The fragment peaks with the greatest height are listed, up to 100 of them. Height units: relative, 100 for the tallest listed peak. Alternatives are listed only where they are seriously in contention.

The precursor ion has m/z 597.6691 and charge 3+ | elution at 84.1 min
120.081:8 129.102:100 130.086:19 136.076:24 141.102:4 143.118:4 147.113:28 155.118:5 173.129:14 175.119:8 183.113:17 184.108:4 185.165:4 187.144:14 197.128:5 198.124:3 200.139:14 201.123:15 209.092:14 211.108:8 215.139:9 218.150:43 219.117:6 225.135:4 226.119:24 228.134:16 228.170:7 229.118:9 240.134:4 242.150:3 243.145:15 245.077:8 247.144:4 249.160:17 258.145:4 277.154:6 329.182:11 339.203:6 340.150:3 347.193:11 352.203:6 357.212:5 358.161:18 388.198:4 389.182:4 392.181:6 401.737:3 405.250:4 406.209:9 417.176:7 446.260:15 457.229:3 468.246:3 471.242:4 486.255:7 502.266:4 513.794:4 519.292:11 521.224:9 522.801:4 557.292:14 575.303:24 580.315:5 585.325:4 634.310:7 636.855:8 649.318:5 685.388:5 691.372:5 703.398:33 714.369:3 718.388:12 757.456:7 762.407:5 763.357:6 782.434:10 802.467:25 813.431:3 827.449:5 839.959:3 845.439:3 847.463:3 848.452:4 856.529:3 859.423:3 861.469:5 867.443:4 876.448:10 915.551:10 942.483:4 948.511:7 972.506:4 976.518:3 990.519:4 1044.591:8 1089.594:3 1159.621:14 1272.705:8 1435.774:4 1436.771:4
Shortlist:
- INKYLDEIVKEVEAK (almost certain)
Modified residues: none
Precursor error: +1.6 ppm
Share of listed intensity explained: 72%
Bonds covered: 13 of 14
Source protein: Nucleoprotein TPR (TPR, P12270)
Residues: 419-433
Marked peaks: 129.102: y1-H2O, 130.086: y1-NH3, 136.076: immonium Y, 147.113: y1, 200.139: a2, 201.123: y2-NH3, 211.108: b2-NH3, 218.150: y2, 228.134: b2, 228.170: int(VK), 229.118: int(LD), 240.134: int(KE-H2O), 243.145: int(NK), 245.077: int(DE), 249.160: int(YL-CO), 258.145: int(KE), 277.154: int(YL), 329.182: y3-H2O, 339.203: b3-NH3, 340.150: int(LDE-H2O), 347.193: y3, 352.203: y6^2, 357.212: int(VKE), 358.161: int(LDE), 392.181: int(YLD), 401.737: y7^2, 405.250: int(KYL), 406.209: int(NKY), 446.260: y4, 457.229: int(DEIV), 471.242: int(LDEI), 486.255: int(KEVE), 502.266: b4-NH3, 513.794: y9-H2O^2, 519.292: b4, 521.224: int(YLDE), 522.801: y9^2, 557.292: y5-H2O, 575.303: y5, 580.315: y10^2, 636.855: y11^2, 685.388: y6-H2O, 703.398: y6, 718.388: y12^2, 782.434: y13^2, 802.467: y7, 848.452: a7, 859.423: b7-NH3, 876.448: b7, 915.551: y8, 972.506: b8-NH3, 1044.591: y9, 1159.621: y10, 1272.705: y11, 1435.774: y12, 1436.771: y12 isotope

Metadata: Organism(s): Homo sapiens. The sample: clinical group: histologically normal; time: fetal; material: liver; extract: basic reversed-phase peptide fractionation; method: basic reversed-phase fractionation, LTQ Orbitrap Elite; fraction: 20. The protease used was trypsin. MS/MS fragmentation: HCD.